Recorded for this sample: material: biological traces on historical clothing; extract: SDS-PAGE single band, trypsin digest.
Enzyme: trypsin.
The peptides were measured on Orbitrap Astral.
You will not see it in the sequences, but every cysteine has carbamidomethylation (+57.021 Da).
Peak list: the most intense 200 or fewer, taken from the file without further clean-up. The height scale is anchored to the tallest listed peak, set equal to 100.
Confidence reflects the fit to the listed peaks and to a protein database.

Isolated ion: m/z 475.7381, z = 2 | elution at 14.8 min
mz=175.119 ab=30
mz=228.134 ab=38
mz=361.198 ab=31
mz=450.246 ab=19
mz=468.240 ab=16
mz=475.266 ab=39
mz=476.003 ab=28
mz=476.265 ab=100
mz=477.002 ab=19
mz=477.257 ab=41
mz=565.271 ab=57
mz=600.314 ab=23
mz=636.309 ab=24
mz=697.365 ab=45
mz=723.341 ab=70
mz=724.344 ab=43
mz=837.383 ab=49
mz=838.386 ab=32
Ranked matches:
1. LNSADFQR, 99%
Modifications: none; Elemental formula: C40H63N13O14; Precursor mass error: -0.1 ppm; Explained intensity: 51%; Backbone bonds with an ion: 6 of 7
Peak assignments: y1 = 175.119, b2 = 228.134, y3 = 450.246, y4 = 565.271, y5 = 636.309, y6 = 723.341, y6 isotope = 724.344, y7 = 837.383, y7 isotope = 838.386